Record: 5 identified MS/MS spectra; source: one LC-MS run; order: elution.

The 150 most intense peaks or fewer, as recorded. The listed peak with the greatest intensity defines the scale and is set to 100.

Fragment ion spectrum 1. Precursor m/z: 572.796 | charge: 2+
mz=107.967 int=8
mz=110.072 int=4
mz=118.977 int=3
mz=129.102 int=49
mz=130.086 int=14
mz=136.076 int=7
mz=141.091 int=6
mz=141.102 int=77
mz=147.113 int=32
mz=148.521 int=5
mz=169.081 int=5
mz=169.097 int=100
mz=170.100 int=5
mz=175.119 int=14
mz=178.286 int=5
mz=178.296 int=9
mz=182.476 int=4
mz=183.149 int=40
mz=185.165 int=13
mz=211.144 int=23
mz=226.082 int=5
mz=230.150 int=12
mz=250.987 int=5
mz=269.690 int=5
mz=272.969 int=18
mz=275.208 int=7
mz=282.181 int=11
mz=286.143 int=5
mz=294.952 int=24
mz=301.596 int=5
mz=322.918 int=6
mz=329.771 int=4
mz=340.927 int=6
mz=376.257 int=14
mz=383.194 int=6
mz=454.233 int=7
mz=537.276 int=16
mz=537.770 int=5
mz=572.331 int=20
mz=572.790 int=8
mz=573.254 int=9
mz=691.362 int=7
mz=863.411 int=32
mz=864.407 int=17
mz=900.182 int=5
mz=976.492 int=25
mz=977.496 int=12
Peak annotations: 147.113 -> y1 +K; 275.208 -> y2 +K; 376.257 -> y3 +T; 691.362 -> y6 +AED; 863.411 -> y8 +GD; 976.492 -> y9 +L; 537.276 -> y10²⁺ +P; 169.097 -> b2 +AP; 282.181 -> b3 +L; 454.233 -> b5 +GD; 129.102 -> y1-H2O; 130.086 -> y1-NH3; 141.102 -> a2; 183.149 -> internal-PL-CO; 211.144 -> internal-PL; 230.150 -> internal-TK; 383.194 -> internal-PLGD; 170.100 -> b2 isotope; 864.407 -> y8 isotope; 977.496 -> y9 isotope
Suggested sequence: APLGDAEDTKK (prob. 0.99)
Chemical formula: C48H81N13O19

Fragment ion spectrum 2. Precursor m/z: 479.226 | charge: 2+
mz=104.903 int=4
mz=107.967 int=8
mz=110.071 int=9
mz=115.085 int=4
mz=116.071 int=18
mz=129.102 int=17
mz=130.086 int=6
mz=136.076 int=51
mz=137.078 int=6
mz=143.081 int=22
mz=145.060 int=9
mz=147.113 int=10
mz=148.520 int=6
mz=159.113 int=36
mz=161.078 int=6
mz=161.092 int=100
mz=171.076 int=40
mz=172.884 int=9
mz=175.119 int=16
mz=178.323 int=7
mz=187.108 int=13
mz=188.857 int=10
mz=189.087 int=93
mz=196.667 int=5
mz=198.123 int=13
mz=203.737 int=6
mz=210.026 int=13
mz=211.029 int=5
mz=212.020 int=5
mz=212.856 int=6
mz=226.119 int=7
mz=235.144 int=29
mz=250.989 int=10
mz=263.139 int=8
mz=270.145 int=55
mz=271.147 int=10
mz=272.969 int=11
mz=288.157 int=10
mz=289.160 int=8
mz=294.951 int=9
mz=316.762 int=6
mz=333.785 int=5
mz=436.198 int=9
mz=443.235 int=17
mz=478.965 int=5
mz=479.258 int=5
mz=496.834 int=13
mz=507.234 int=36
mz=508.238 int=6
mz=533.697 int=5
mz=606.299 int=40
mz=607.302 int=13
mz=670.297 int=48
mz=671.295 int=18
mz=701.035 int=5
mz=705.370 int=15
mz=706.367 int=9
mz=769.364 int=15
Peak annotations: 175.119 -> y1 +R; 436.198 -> y3 +M(+15.99)N; 507.234 -> y4 +A; 670.297 -> y5 +Y; 769.364 -> y6 +V; 189.087 -> b2 +TS; 288.157 -> b3 +V; 443.235 -> y4-CH4SO; 606.299 -> y5-CH4SO; 705.370 -> y6-CH4SO; 171.076 -> b2-H2O; 270.145 -> b3-H2O; 161.092 -> a2; 159.113 -> internal-SV-CO; 187.108 -> internal-SV; 235.144 -> internal-VY-CO; 263.139 -> internal-VY; 136.076 -> immonium Y; 137.078 -> immonium Y isotope; 271.147 -> b3-H2O isotope; 508.238 -> y4 isotope; 607.302 -> y5-CH4SO isotope; 671.295 -> y5 isotope; 706.367 -> y6-CH4SO isotope
Suggested sequence: TSVYAM(+15.99)NR (prob. 0.99)
Chemical formula: C39H64N12O14S

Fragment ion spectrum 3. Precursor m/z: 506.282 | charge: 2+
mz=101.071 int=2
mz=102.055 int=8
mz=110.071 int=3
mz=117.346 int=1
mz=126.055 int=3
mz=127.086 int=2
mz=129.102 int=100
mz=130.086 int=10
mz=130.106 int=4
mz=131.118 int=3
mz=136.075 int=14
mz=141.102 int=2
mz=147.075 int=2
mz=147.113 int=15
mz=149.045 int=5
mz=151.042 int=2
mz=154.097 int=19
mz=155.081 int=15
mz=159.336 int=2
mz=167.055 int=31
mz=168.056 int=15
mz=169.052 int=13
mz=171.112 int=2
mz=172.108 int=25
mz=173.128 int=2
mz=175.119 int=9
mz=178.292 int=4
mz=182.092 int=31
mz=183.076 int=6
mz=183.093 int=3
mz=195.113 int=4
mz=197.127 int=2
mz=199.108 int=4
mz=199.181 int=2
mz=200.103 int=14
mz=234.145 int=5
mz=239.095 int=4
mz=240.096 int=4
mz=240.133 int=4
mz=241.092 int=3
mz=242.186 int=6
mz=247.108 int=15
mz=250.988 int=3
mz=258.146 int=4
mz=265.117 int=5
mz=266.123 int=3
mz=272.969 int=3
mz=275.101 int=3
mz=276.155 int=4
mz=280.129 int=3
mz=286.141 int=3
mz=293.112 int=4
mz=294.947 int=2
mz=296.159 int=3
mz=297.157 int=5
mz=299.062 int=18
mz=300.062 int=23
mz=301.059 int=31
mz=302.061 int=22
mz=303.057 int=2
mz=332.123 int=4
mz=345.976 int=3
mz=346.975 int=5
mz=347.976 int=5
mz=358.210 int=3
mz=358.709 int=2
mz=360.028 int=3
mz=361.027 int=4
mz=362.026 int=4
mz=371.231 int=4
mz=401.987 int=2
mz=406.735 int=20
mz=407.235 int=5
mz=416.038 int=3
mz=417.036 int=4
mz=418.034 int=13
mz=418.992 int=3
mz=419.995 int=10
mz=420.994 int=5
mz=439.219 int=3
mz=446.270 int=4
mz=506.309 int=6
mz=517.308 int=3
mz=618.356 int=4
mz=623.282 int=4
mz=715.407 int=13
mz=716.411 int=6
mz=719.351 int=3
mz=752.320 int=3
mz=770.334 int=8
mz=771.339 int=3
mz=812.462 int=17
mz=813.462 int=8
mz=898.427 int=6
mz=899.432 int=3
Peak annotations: 175.119 -> y1 +R; 446.270 -> y4 +ATV; 517.308 -> y5 +A; 618.356 -> y6 +T; 715.407 -> y7 +P; 358.210 -> y7²⁺; 812.462 -> y8 +P; 406.735 -> y8²⁺; 200.103 -> b2 +QA; 297.157 -> b3 +P; 182.092 -> b2-H2O; 183.076 -> b2-NH3; 280.129 -> b3-NH3; 101.071 -> a1; 172.108 -> a2; 296.159 -> internal-PPT; 183.093 -> b2-H2O isotope; 358.709 -> y7²⁺ isotope; 407.235 -> y8²⁺ isotope; 716.411 -> y7 isotope; 813.462 -> y8 isotope
Suggested sequence: QAPPTAATVR (prob. 0.99)
Chemical formula: C43H74N14O14

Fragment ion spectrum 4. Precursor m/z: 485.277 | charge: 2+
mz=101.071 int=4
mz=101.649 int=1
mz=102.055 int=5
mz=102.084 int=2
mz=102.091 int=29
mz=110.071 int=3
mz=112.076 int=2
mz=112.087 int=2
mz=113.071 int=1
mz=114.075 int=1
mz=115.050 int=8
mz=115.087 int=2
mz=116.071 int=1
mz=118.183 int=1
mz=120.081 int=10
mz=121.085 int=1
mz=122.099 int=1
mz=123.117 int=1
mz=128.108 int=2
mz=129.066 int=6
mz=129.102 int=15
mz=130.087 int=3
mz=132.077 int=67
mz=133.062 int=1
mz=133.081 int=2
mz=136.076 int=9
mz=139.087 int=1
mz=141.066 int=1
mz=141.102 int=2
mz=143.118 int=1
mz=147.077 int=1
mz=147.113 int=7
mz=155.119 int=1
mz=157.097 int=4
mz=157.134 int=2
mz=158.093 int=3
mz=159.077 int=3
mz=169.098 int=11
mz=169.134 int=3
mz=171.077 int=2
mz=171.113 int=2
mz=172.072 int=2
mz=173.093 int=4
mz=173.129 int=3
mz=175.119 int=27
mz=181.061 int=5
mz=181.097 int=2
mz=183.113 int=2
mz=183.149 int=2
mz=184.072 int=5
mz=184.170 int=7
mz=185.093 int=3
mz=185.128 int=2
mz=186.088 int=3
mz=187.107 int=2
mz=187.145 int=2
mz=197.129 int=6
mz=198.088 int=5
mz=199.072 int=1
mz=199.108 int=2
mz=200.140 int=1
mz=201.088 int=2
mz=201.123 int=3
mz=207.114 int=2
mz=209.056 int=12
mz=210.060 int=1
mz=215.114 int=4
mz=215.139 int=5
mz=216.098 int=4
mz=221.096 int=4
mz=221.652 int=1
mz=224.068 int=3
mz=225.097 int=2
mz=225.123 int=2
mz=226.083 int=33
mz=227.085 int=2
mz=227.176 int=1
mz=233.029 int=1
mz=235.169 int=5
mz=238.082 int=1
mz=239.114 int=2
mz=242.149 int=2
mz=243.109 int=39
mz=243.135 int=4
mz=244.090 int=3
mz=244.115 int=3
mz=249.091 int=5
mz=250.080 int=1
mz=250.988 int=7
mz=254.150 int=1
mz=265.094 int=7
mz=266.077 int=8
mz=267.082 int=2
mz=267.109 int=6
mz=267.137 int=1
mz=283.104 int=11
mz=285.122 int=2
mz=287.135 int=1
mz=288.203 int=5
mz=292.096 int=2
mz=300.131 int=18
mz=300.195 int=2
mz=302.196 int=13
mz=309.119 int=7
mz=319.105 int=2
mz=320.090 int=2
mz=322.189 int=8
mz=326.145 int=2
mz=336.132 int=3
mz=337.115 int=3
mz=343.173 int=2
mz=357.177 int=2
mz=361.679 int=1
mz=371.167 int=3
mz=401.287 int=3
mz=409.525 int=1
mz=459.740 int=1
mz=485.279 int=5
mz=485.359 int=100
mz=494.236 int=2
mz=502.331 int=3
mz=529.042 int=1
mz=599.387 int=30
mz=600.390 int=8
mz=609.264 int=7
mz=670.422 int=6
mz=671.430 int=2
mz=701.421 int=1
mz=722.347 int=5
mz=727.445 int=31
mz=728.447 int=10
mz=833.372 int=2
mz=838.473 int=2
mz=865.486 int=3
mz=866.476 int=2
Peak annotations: 175.119 -> y1 +R; 288.203 -> y2 +I; 401.287 -> y3 +L; 502.331 -> y4 +T; 599.387 -> y5 +P; 300.195 -> y5²⁺; 670.422 -> y6 +A; 727.445 -> y7 +G; 243.109 -> b2 +NQ; 300.131 -> b3 +G; 371.167 -> b4 +A; 158.093 -> y1-NH3; 838.473 -> y8-NH3; 225.097 -> b2-H2O; 226.083 -> b2-NH3; 283.104 -> b3-NH3; 215.114 -> a2; 343.173 -> a4; 485.279 -> prec²⁺; 101.071 -> immonium Q; 112.087 -> immonium R-NH3; 227.085 -> b2-NH3 isotope; 244.115 -> b2 isotope; 600.390 -> y5 isotope; 671.430 -> y6 isotope; 728.447 -> y7 isotope
Suggested sequence: NQGAPTLIR (prob. 0.99)
Chemical formula: C41H72N14O13

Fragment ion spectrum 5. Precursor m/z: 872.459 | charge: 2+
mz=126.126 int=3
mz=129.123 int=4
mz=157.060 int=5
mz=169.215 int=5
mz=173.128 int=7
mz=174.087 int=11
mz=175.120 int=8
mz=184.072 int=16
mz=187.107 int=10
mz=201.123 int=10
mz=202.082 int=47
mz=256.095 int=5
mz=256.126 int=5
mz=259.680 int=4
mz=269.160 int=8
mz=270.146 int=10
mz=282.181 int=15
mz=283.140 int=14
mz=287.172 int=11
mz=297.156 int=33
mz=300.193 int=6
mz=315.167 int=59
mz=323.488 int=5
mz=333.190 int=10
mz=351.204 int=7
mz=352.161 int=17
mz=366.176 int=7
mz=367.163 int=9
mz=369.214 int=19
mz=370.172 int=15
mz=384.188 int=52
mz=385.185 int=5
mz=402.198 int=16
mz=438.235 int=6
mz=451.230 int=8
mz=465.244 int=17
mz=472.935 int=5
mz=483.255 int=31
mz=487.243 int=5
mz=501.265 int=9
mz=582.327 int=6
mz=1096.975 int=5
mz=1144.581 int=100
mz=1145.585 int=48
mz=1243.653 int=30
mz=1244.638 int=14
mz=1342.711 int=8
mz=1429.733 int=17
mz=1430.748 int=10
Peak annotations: 175.120 -> y1 +R; 333.190 -> y3 +GT; 1144.581 -> y10; 1243.653 -> y11 +V; 1342.711 -> y12 +V; 202.082 -> b2 +NS; 315.167 -> b3 +I; 402.198 -> b4 +S; 501.265 -> b5 +V; 451.230 -> y8-NH3²⁺; 184.072 -> b2-H2O; 297.156 -> b3-H2O; 384.188 -> b4-H2O; 483.255 -> b5-H2O; 582.327 -> b6-H2O; 174.087 -> a2; 287.172 -> a3; 173.128 -> internal-SI-CO; 187.107 -> internal-SV; 201.123 -> internal-SI; 282.181 -> internal-ISV-H2O; 300.193 -> internal-ISV; 1145.585 -> y10 isotope
Suggested sequence: NSISVVPEEELTLGTR (prob. 0.90)
Chemical formula: C74H126N20O28

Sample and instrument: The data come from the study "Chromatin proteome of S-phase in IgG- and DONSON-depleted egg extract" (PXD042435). Sample from Xenopus laevis. Replicating chromatin from Xenopus laevis egg extract was isolated in mid S-phase to test the role of DONSON in DNA replication. Extract was immunodepleted with control IgG or DONSON antibodies, and the chromatin proteome was analysed by mass spectrometry after gel fractionation. Conditions of this sample: material: egg extract replicating chromatin; fraction: band 03. The enzyme used for digestion was trypsin. Spectrometer: Orbitrap Fusion Lumos.